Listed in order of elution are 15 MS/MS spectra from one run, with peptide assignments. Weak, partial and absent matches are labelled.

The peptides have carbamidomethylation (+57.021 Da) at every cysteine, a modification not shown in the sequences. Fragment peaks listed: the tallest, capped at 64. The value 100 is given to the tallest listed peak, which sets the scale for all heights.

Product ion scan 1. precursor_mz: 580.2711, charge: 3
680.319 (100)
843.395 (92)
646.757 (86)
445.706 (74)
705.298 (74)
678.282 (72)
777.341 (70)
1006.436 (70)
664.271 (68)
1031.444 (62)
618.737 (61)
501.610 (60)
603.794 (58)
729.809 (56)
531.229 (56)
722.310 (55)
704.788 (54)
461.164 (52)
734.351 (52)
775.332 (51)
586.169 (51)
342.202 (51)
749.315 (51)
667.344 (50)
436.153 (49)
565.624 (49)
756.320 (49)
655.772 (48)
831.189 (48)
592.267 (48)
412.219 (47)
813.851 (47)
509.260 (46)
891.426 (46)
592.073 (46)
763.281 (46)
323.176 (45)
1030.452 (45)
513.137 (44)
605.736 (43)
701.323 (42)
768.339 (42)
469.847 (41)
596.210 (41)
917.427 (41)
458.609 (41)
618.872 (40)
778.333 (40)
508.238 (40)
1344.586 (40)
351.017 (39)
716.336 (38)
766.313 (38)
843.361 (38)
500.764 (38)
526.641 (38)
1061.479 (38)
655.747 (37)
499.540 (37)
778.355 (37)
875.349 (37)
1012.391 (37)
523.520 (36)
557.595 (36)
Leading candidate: ALLNN[-17.0265]SHYYHMAHGK [long shot, 25%]; alternatively ALLN[-17.0265]NSHYYHMAHGK [long shot, 10%]
Precursor neutral mass: 1737.791 Da
Peak annotations for the leading candidate: b11-NH3++ (655.77); y6 (680.32); b7-NH3 (716.34); b13++ (768.34); y7 (843.40); y8 (1006.44)

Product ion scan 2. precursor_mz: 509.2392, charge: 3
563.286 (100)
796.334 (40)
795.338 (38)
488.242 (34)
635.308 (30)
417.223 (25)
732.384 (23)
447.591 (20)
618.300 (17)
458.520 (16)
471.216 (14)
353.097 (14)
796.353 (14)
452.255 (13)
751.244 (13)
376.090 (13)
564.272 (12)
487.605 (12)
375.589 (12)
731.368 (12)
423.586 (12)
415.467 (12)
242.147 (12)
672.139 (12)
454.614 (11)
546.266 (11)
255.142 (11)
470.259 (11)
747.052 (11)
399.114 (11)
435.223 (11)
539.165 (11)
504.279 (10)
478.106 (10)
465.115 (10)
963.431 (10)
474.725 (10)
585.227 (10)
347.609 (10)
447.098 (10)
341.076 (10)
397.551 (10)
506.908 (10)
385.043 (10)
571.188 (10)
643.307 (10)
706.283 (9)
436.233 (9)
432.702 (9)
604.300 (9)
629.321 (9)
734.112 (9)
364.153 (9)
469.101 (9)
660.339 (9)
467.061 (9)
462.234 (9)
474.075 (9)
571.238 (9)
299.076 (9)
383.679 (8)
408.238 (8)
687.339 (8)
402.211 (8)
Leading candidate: T[-18.0106]LTHQPACFDTPR [long shot, 20%]; alternatively TLT[-18.0106]HQPACFDTPR [long shot, 20%]
Precursor neutral mass: 1524.696 Da
Peak annotations for the leading candidate: y2-NH3 (255.14); b4-H2O (417.22); y4-NH3 (471.22); y4 (488.24); b5-NH3 (546.27); b5 (563.29); y5 (635.31); b6-NH3 (643.31); b6 (660.34); b7 (731.37); y6 (795.34); y8 (963.43)

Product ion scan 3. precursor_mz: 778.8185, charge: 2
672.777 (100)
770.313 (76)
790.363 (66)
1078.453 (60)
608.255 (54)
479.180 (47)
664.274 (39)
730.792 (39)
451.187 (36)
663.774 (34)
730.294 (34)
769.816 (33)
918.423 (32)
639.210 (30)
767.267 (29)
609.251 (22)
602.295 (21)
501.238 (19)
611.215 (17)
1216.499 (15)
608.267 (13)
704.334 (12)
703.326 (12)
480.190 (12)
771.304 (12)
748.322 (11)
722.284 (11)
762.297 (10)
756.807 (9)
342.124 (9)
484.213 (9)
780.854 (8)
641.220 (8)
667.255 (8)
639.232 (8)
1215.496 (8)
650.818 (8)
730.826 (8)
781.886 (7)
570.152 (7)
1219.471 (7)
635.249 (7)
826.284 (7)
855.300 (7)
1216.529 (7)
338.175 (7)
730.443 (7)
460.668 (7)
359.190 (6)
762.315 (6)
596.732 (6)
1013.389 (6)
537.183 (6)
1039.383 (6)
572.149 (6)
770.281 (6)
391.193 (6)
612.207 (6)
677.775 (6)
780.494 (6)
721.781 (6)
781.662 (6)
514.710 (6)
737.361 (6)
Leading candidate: PDEHCQSTTYYR [near certain, 99%]
Precursor neutral mass: 1555.622 Da | Order taken from the database: Y11-R12
Peak annotations: y2 (338.18); b3 (342.12); a4 (451.19); b4 (479.18); y3-NH3 (484.21); y3 (501.24); y4 (602.30); y9++ (608.27); a5 (611.22); b5 (639.21); y10-H2O++ (663.77); y10-NH3++ (664.27); y10++ (672.78); y5 (703.33); y11-NH3++ (721.78); y11++ (730.29); y11++ 13C (730.79); b6 (767.27); precursor-H2O++ (769.82); precursor-NH3++ (770.31); y6 (790.36); y7 (918.42); b9-NH3 (1039.38); y8 (1078.45); y9 (1215.50); b10 (1219.47)

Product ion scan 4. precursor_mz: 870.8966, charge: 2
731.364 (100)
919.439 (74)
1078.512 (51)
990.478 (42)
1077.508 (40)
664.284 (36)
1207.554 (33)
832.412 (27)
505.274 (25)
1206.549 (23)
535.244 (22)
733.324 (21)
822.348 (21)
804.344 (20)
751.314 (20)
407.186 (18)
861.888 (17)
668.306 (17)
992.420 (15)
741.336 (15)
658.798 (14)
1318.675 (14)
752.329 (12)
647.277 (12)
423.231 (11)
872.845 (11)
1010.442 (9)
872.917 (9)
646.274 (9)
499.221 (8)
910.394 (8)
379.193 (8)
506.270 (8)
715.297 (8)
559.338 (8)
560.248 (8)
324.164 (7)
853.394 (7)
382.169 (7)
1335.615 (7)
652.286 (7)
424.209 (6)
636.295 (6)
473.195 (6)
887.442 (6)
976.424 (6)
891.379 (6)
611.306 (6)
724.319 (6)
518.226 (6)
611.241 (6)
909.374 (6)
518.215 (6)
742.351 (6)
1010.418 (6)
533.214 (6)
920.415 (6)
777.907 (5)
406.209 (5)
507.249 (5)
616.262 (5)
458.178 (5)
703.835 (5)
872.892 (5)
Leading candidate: STAFQESASTPETWAK [near certain, 99%]
Precursor neutral mass: 1739.779 Da | Order taken from the database: S1-A3, P11-E12, T13-K16
Peak annotations: a4 (379.19); b4 (407.19); y4 (505.27); a5 (507.25); b5-NH3 (518.23); b5 (535.24); b6-H2O (646.27); y12-H2O++ (658.80); b6 (664.28); y6 (731.36); y13++ (741.34); b7 (751.31); b8-H2O (804.34); b8 (822.35); y7 (832.41); precursor-H2O++ (861.89); b9-H2O (891.38); b9 (909.37); y8 (919.44); y9 (990.48); b10-H2O (992.42); b10 (1010.44); y10 (1077.51); y10 13C (1078.51); y11 (1206.55); y11 13C (1207.55)

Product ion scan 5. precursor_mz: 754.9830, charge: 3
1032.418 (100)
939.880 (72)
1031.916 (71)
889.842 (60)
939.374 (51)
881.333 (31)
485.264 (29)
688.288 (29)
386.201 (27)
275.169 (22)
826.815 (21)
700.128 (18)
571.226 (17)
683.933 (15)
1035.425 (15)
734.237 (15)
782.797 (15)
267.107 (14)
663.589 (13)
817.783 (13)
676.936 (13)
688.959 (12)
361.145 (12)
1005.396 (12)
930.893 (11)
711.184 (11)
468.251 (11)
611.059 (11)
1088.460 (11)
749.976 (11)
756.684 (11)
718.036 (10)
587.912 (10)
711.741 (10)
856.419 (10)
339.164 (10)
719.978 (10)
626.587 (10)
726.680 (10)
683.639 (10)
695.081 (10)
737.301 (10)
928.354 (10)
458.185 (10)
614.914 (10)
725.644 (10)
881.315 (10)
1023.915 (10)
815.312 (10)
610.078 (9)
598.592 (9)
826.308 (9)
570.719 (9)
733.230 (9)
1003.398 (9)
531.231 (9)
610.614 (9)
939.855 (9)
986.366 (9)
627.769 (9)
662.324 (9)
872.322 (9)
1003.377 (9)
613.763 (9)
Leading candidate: SIGQVQSYMEHHCNNSTDR [very likely, 85%]
Precursor neutral mass: 2261.927 Da | Order taken from the database: G3-Q4, Q6-E10, H12-R19
Peak annotations: b4 (386.20); b5 (485.26); y9++ (570.72); y6-H2O (688.29); y14-NH3++ (881.33); y14++ (889.84); b16-NH3++ (928.35); y15++ (939.37); y15++ 13C (939.88); y8-NH3 (986.37); y8 (1003.40); y17++ (1031.92); y17++ 13C (1032.42); y18++ (1088.46)

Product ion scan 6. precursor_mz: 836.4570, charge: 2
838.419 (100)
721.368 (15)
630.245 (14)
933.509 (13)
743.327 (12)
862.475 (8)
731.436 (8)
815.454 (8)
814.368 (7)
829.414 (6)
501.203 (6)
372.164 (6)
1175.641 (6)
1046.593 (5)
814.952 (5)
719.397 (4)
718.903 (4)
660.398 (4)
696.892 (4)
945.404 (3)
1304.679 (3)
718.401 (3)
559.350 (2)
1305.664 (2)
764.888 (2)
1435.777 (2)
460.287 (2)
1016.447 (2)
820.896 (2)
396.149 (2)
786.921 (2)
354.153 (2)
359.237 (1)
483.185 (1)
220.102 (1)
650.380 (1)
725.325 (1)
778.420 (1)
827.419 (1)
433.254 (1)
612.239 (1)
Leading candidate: VHPVSTMVKGLYGIK[+43.0058] [long shot, 30%]; alternatively VHPVSTMVK[+43.0058]GLYGIK [long shot, 10%]
Precursor neutral mass: 1670.899 Da
Peak annotations for the leading candidate: b4 (433.25); y13++ (718.40); y13++ 13C (718.90); y14-NH3++ (778.42); y14++ (786.92); y13 (1435.78)

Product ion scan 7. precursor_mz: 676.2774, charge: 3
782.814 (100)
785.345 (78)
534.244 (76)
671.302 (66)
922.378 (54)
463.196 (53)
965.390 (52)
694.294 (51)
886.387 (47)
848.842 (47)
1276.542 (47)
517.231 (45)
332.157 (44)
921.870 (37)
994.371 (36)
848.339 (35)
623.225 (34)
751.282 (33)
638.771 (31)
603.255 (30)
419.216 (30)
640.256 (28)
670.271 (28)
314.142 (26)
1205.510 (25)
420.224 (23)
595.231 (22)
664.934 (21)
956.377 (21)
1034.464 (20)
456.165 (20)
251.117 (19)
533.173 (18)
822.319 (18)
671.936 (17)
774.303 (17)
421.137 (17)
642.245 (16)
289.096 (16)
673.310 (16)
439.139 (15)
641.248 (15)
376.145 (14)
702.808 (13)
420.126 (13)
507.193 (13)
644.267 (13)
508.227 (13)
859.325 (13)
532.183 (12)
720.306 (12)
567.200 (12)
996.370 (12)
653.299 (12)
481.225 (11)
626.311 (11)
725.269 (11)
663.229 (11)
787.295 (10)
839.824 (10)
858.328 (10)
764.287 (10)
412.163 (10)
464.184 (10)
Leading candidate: no reliable match
Precursor neutral mass: 2025.810 Da

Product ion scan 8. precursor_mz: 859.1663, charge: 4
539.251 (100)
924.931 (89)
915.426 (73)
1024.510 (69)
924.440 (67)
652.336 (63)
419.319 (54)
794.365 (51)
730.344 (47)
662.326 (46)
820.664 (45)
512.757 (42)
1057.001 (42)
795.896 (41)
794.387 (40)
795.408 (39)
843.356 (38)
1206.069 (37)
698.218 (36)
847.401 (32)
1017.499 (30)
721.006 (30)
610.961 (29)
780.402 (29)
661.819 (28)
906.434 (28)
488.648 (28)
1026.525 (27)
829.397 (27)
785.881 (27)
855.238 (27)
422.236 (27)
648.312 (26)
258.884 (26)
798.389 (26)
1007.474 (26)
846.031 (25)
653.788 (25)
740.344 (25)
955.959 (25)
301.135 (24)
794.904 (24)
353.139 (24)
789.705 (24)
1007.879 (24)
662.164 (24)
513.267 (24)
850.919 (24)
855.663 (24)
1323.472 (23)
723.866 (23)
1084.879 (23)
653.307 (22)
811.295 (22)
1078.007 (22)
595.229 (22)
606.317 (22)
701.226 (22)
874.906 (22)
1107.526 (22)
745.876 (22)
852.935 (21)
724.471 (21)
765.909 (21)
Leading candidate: QASTPTSVPHTPQGSIQEPPAPSNPFQLPTQGH [very likely, 90%]
Precursor neutral mass: 3432.636 Da | Order taken from the database: Q1-T11, P12-I16, Q17-E18, P20-A21, P22-N24, P25-F26, P29-H33
Peak annotations: y9++ (512.76); y5 (539.25); y6 (652.34); y12-NH3++ (653.31); y12++ (661.82); b15-NH3++ (730.34); y14++ (745.88); y7 (780.40); y15-NH3++ (785.88); y15++ (794.39); b16++ (795.41); b17-NH3++ (850.92); b18-NH3++ (915.43); y9-NH3 (1007.47); y9 (1024.51); b11 (1107.53); y23-NH3++ (1206.07)

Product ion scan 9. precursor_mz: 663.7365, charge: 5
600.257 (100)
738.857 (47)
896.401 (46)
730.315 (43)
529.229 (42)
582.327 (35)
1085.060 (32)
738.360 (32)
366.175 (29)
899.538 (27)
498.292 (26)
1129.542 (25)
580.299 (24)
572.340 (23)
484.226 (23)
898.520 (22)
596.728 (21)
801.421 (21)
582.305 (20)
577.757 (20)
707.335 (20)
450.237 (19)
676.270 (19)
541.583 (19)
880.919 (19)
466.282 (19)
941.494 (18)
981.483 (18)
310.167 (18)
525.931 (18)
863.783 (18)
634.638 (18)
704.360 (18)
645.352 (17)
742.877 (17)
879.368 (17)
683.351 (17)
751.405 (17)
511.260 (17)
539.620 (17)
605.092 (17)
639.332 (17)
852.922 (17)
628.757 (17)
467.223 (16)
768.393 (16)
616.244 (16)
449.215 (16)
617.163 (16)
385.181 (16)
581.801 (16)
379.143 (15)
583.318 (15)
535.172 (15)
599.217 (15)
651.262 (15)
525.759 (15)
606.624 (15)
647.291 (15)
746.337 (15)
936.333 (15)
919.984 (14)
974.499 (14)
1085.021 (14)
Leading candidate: KLNPEWFDVKPTVGEVTLN[+0.9840]HLPAQACGHR [likely, 75%]
Precursor neutral mass: 3313.646 Da
Peak annotations: internal LN[+0.9840]H (366.18); internal TLN[+0.9840]H (467.22); y4 (529.23); b5 (582.33); y5 (600.26); y13++ (738.36); y13++ 13C (738.86); b6 (768.39); y8-NH3 (879.37); y16++ (880.92); y8 (896.40); y20-NH3++ (1085.02); b19++ (1085.06); y10-NH3 (1129.54)

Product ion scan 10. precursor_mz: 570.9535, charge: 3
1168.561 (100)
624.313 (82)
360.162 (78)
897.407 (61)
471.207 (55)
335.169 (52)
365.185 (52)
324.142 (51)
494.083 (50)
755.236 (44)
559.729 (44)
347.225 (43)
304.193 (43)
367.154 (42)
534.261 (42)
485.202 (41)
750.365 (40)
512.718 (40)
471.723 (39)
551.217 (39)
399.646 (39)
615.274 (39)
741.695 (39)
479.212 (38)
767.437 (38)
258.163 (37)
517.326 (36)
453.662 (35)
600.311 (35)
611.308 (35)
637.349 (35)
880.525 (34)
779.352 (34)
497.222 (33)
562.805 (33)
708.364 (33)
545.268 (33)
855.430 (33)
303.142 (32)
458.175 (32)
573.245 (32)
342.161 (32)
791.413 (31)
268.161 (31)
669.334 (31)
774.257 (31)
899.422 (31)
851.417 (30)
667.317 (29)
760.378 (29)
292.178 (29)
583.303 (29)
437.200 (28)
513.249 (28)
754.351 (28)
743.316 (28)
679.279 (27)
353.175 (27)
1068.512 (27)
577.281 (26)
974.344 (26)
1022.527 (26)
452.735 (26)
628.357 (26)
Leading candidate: VWGSITGLTEGLHGFH [very likely, 90%]
Precursor neutral mass: 1709.839 Da | Order taken from the database: V1-I5, G7-L8, T9-E10, G11-L12, F15-H16
Peak annotations: y2 (303.14); y3 (360.16); y4-H2O (479.21); y4 (497.22); y10++ (534.26); y6 (667.32); y8 (897.41); y11 (1168.56)

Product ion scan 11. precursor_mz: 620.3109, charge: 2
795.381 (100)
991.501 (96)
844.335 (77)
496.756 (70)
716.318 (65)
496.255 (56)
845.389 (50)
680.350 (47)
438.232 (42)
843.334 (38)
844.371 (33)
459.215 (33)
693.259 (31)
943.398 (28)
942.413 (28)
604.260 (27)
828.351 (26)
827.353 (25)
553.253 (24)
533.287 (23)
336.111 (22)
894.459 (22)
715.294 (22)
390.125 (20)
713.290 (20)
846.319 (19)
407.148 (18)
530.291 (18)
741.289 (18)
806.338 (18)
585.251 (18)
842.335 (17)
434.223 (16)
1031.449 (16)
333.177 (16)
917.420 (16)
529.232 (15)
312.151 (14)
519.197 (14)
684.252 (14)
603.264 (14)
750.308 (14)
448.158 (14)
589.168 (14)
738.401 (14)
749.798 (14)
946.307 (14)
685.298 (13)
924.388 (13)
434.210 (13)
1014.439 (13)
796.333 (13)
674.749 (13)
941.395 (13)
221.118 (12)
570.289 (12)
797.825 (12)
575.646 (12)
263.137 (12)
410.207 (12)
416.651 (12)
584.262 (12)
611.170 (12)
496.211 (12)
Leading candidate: TFPVDFVTADK [near certain, 99%]
Precursor neutral mass: 1238.607 Da | Order taken from the database: T1-F2, A9-K11
Peak annotations: internal PVD (312.15); y3 (333.18); y4 (434.22); y9++ (496.26); y9++ 13C (496.76); y5 (533.29); y6 (680.35); y7 (795.38); y8 (894.46); y9 (991.50)

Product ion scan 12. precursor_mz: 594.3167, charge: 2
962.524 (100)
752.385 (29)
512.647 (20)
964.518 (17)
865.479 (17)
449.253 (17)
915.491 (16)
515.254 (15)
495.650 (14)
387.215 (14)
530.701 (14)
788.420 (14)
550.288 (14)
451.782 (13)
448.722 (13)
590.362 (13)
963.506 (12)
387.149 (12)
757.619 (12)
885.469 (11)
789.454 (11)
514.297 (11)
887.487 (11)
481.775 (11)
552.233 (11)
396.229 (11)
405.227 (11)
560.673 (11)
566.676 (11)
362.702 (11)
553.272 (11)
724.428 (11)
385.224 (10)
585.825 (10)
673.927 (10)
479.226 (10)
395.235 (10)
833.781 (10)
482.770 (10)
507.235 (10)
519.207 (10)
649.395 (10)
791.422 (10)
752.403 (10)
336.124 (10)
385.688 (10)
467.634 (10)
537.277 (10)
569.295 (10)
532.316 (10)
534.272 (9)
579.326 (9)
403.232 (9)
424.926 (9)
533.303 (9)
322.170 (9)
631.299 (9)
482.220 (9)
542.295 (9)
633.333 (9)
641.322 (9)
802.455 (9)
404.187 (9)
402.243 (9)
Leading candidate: PQPITTFQQK [near certain, 98%]
Precursor neutral mass: 1186.619 Da | Order taken from the database: P1-Q2, Q8-K10
Peak annotations: y3 (403.23); y8++ (481.78); y9-NH3++ (537.28); y4 (550.29); y5-H2O (633.33); y6 (752.40); y7 (865.48); y8 (962.52)

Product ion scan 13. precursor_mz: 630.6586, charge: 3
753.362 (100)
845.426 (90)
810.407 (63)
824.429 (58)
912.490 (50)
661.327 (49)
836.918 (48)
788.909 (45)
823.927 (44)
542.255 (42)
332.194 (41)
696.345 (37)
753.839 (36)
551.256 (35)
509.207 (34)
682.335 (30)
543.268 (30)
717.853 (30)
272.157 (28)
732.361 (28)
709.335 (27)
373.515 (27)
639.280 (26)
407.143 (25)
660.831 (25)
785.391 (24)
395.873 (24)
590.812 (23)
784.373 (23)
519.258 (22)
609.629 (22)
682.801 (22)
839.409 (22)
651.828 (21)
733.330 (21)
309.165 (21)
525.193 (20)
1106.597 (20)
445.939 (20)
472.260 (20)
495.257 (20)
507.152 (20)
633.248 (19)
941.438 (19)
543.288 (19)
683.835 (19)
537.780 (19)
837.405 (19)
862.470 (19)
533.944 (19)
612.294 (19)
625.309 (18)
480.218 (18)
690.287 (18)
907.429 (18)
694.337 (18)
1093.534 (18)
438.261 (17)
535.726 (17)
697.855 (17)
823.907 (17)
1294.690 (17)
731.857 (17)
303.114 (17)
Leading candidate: no reliable match
Precursor neutral mass: 1888.954 Da

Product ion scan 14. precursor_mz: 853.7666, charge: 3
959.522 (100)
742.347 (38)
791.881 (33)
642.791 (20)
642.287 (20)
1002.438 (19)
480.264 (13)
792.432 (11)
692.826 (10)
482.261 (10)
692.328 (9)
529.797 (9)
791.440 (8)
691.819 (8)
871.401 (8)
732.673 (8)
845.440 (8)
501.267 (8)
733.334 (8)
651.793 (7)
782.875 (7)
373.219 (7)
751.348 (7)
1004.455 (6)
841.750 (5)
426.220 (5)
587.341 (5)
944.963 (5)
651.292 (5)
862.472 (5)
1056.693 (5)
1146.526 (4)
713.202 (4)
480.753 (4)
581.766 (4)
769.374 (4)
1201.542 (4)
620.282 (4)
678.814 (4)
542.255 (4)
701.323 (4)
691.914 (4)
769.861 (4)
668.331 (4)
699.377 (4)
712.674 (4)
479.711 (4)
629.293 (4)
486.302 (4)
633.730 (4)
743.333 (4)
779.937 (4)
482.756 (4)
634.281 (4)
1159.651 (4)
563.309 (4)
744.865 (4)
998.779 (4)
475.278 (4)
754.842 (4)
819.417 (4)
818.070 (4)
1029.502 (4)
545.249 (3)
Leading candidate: N[+0.9840]TQRPSWMPTTVTVPAGFTLPTR [very likely, 85%]; alternatively NTQ[+0.9840]RPSWMPTTVTVPAGFTLPTR [long shot, 10%]
Precursor neutral mass: 2558.278 Da | Order taken from the database: N1-W7, P9-T11, G17-F18, P21-R23
Peak annotations for the leading candidate: y3 (373.22); y9++ (480.26); y4 (486.30); y10++ (529.80); y5 (587.34); b11-H2O++ (642.29); b11-NH3++ (642.79); b11++ (651.29); b11++ 13C (651.79); b12-H2O++ (691.82); b12-NH3++ (692.33); b12-NH3++ 13C (692.83); b13-H2O++ (742.35); b13++ (751.35); y7 (791.44); b14-H2O++ (791.88); y8-NH3 (845.44); y8 (862.47); b7 (871.40); y9 (959.52); b8 (1002.44); y11 (1159.65)

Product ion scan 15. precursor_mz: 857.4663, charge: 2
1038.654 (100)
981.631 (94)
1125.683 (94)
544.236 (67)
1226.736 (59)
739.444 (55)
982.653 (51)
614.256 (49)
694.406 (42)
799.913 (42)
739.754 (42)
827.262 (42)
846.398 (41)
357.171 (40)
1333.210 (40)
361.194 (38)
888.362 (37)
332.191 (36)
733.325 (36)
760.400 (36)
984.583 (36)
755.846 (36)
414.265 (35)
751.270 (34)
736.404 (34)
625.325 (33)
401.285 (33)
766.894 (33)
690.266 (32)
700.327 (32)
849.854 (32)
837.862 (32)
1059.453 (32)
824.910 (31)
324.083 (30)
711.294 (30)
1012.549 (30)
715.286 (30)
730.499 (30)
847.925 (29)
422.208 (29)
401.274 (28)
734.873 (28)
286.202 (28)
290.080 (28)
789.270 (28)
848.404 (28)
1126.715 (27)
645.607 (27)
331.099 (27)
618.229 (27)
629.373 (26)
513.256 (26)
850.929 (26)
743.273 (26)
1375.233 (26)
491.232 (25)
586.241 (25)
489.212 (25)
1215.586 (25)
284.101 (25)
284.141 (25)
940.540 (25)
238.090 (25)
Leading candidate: IENMTSGPSLALVLLR [very likely, 90%]
Precursor neutral mass: 1712.918 Da | Order taken from the database: I1-E2, P8-V13, L14-R16
Peak annotations: b3 (357.17); y3 (401.29); b7-H2O (715.29); y14++ (736.40); y9 (981.63); y10 (1038.65); y11 (1125.68); y12 (1226.74)

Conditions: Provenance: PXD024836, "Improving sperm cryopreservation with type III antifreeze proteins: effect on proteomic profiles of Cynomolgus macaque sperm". Conditions of this sample: organism: Macaca fascicularis; material: sperm. enzyme=trypsin. Recorded on timsTOF Pro.